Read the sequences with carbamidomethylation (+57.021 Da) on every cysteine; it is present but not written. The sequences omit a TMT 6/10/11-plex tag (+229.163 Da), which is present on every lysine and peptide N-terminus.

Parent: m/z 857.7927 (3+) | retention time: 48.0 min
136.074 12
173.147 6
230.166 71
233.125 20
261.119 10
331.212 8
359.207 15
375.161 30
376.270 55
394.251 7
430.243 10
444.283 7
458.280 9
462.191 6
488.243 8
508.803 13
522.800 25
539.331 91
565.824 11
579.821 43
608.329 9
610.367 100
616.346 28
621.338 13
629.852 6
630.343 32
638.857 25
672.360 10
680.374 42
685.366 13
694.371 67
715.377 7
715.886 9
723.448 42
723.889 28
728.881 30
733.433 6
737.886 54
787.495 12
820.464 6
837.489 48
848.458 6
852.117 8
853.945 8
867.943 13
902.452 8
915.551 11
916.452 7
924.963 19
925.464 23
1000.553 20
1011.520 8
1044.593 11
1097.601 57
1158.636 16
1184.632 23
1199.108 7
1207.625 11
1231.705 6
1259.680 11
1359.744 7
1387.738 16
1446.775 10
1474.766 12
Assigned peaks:
ion	m/z
y1 +K	376.270
y2 +Y	539.331
y3 +A	610.367
y4 +L	723.448
y5 +N	837.489
y6 +Y	1000.553
y7 +P	1097.601
y8 +S	1184.632
b1 +E	359.207
b2 +A	430.243
b3 +K	787.495
b3^2+	394.251
b4 +Q	915.551
b4^2+	458.280
b5 +E	1044.593
b5^2+	522.800
b6 +N	1158.636
b6^2+	579.821
b7 +T	1259.680
b7^2+	630.343
b8 +Q	1387.738
b8^2+	694.371
b9 +S	1474.766
b9^2+	737.886
b11^2+ +PY	867.943
b12^2+ +N	924.963
y5-17	820.464
b7-18^2+	621.338
b8-18^2+	685.366
b9-18^2+	728.881
b12-17^2+	916.452
a1	331.212
a8	1359.744
a9	1446.775
precursor-17^3+	852.117
internal-PY-28	233.125
internal-PY	261.119
internal-PYN	375.161
internal-SPYN	462.191
internal-PYNL	488.243
immonium Y	136.074
whole tag	230.166
b12^2+ 13C	925.464
Possible peptides:
1) EAKQENTQSPYNLAYK | 99%
Modifications: only the fixed ones; Theoretical neutral mass: 2570.3949 Da; Precursor error: -15.0 ppm; Matched intensity: 81%; Source protein: Renin receptor (Atp6ap2, Q9CYN9); Position in protein: 283-298; Observed mass: 2570.356 Da; Residues whose order the peaks leave open: none

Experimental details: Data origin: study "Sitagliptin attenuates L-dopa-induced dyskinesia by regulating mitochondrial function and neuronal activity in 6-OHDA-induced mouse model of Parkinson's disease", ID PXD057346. The sample under study is from Mus musculus. Experimental condition: run type: fraction series; material: striatum; mixed conditions: vehicle + L-dopa and sitagliptin + L-dopa; fraction: fraction 01. Proteolytic enzyme: trypsin. For these measurements the instrument was Orbitrap Exploris 240 and fragmentation was done by HCD.